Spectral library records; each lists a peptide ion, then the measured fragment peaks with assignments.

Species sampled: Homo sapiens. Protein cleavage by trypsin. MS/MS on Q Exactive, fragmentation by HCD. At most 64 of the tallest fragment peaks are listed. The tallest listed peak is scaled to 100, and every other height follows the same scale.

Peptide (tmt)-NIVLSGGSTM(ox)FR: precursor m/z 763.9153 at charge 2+
Mz=110.07, rel=3
Mz=115.09, rel=3
Mz=120.08, rel=11, annotation=imm F
Mz=136.08, rel=5
Mz=155.08, rel=4
Mz=158.09, rel=6, annotation=y1-NH3
Mz=159.10, rel=3
Mz=171.08, rel=6
Mz=175.12, rel=24, annotation=y1
Mz=176.16, rel=3
Mz=178.19, rel=33
Mz=178.19, rel=7
Mz=226.12, rel=3
Mz=230.17, rel=32, annotation=tag ion
Mz=248.18, rel=6
Mz=285.16, rel=3
Mz=305.16, rel=7, annotation=y2-NH3
Mz=316.22, rel=9, annotation=a1
Mz=322.19, rel=6, annotation=y2
Mz=325.15, rel=3
Mz=344.21, rel=34, annotation=b1
Mz=376.28, rel=3
Mz=379.21, rel=23
Mz=429.30, rel=14, annotation=a2
Mz=457.30, rel=27, annotation=b2
Mz=463.23, rel=5
Mz=466.28, rel=3
Mz=504.34, rel=4
Mz=528.37, rel=4, annotation=a3
Mz=542.32, rel=3
Mz=543.31, rel=3
Mz=556.37, rel=28, annotation=b3
Mz=642.38, rel=6
Mz=669.45, rel=15, annotation=b4
Mz=707.35, rel=5, annotation=y7-CH4SO
Mz=709.91, rel=3
Mz=713.90, rel=3
Mz=722.91, rel=3
Mz=723.40, rel=9
Mz=731.92, rel=100, annotation=parent-CH4SO++
Mz=756.40, rel=5
Mz=756.48, rel=5, annotation=b5
Mz=794.38, rel=12, annotation=y8-CH4SO
Mz=809.47, rel=3
Mz=813.50, rel=3, annotation=b6
Mz=828.52, rel=3
Mz=830.44, rel=3
Mz=831.45, rel=4
Mz=870.53, rel=8, annotation=b7
Mz=890.44, rel=3
Mz=907.46, rel=16, annotation=y9-CH4SO
Mz=949.51, rel=3
Mz=957.56, rel=4, annotation=b8
Mz=977.51, rel=3
Mz=1006.53, rel=21, annotation=y10-CH4SO
Mz=1016.52, rel=3
Mz=1040.59, rel=3, annotation=b9-H2O
Mz=1058.61, rel=4, annotation=b9
Mz=1119.62, rel=10, annotation=y11-CH4SO
Mz=1233.66, rel=9
Mz=1287.67, rel=5
Mz=1304.70, rel=17
Mz=1307.71, rel=10
Mz=1371.70, rel=3
Reliability: near certain, 99%